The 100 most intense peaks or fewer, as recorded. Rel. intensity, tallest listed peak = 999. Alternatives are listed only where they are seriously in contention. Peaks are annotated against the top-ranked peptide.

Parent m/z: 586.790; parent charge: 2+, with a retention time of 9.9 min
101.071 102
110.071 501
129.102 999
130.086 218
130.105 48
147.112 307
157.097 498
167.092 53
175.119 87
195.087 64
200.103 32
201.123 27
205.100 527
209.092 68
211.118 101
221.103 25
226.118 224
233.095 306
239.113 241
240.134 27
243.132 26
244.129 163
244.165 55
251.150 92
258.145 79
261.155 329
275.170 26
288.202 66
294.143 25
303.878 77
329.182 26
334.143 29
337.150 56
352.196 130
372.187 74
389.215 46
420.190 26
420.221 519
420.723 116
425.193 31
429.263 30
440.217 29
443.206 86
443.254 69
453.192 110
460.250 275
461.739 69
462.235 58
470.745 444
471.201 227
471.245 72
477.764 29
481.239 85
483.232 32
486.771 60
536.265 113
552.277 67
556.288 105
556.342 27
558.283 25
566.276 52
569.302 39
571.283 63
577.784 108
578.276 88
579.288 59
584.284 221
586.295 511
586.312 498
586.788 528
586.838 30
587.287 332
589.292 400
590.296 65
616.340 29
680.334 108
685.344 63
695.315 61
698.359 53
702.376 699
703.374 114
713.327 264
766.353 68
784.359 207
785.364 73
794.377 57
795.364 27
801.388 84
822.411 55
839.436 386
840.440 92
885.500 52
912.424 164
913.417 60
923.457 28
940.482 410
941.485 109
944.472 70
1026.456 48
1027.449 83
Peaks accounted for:
ion	m/z
y1	147.112
y2	261.155
y3	389.215
y4	460.250
y5	589.292
y6	702.376
y7	839.436
y7++	420.221
y8	940.482
y8++	470.745
y9++	536.265
b2	233.095
b3	334.143
b4	471.201
b5	584.284
b6	713.327
b7	784.359
b8	912.424
b9	1026.456
y1-H2O	129.102
y1-NH3	130.086
y2-NH3	244.129
y3-NH3	372.187
y5-H2O	571.283
y6-NH3	685.344
y7-NH3	822.411
y8-NH3	923.457
y8-H2O++	461.739
b4-H2O	453.192
b5-H2O	566.276
b6-H2O	695.315
b7-H2O	766.353
a2	205.100
a4	443.206
a5	556.288
parent-H2O++	577.784
parent-NH3++	578.276
parent++	586.788
AQ internal	200.103
TH-CO internal	211.118
TH-H2O internal	221.103
TH internal	239.113
LE internal	243.132
HL internal	251.150
THL internal	352.196
THLE internal	481.239
imm. Q	101.071
imm. H	110.071
y1-H2O isotope	130.105
y7++ isotope	420.723
y8++ isotope	471.245
parent++ isotope	587.287
y5 isotope	590.296
y6 isotope	703.374
b7 isotope	785.364
y7 isotope	840.440
y8 isotope	941.485
First choice: TMTHLEAQNK
Match probability: 99%
PTMs: none; Chemical formula: C48H81N15O17S; Theoretical neutral mass: 1171.5656 Da; Share of listed intensity explained: 75%; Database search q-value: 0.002; Peptide ends: one end was not made by the enzyme; Stretches of unproven order: none

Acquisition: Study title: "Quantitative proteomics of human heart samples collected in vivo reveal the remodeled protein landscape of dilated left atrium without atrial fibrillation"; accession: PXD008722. The biological source of the sample is Homo sapiens. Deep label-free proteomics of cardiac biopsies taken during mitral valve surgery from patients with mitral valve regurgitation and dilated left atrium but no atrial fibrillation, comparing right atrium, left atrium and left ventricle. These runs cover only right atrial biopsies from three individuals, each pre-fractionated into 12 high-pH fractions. Experimental condition: material: right atrium biopsy; clinical group: mitral valve regurgitation; fraction: 2. The enzyme used for digestion was trypsin. Mass spectrometer: Q Exactive. Fragmentation method: HCD.